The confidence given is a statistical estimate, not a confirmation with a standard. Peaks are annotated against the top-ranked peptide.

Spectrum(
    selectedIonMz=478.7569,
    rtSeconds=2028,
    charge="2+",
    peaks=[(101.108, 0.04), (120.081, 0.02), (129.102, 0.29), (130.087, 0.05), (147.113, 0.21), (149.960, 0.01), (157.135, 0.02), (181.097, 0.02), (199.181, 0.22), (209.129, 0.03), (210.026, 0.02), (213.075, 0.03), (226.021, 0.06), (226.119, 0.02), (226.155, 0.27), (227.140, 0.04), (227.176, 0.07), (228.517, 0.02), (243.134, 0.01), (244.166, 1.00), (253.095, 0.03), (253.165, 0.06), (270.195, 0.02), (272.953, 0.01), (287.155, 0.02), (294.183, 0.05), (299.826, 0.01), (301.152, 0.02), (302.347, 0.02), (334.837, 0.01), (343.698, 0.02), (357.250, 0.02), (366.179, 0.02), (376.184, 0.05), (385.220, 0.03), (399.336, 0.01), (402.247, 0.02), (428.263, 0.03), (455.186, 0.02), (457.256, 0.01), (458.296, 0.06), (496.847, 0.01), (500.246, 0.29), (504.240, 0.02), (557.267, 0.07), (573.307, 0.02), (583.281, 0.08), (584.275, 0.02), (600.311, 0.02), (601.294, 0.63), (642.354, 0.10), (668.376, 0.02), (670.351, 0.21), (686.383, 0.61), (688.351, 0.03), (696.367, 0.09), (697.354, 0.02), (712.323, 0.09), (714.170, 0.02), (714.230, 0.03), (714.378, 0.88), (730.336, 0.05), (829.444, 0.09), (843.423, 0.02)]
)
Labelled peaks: 147.113 (y1 +K), 376.184 (y3 +ND), 504.240 (y4 +Q), 601.294 (y5 +P), 301.152 (y5(2+)), 730.336 (y6 +E), 843.423 (y7 +L), 227.176 (b2 +LL), 129.102 (y1-H2O), 130.087 (y1-NH3), 583.281 (y5-H2O), 712.323 (y6-H2O), 199.181 (a2), 455.186 (internal-PQND), 101.108 (K immonium)
Candidate: LLEPQNDK, secure
Modified residues: none | Elemental formula: C41H69N11O15 | Precursor error: +1.9 ppm | Share of listed intensity explained: 29% | Backbone bonds with an ion: 6 of 7 | Protein match: Small ribosomal subunit protein bS1m (MRP51, Q02950) | Location: 297-304 | Protein's organism: Saccharomyces cerevisiae | Measured neutral mass: 955.499 Da
Probably co-isolated: LRDDTLPK, charge 2, m/z 479.27; its peaks: 244.166 (y2), 270.195 (b2), 357.250 (y3), 385.220 (b3), 458.296 (y4), 500.246 (b4), 688.351 (y6), 714.378 (b6)

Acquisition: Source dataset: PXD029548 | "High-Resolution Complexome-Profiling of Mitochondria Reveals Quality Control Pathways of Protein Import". Material from Saccharomyces cerevisiae was analysed. Cleaved with trypsin. MS used: Orbitrap Exploris 480.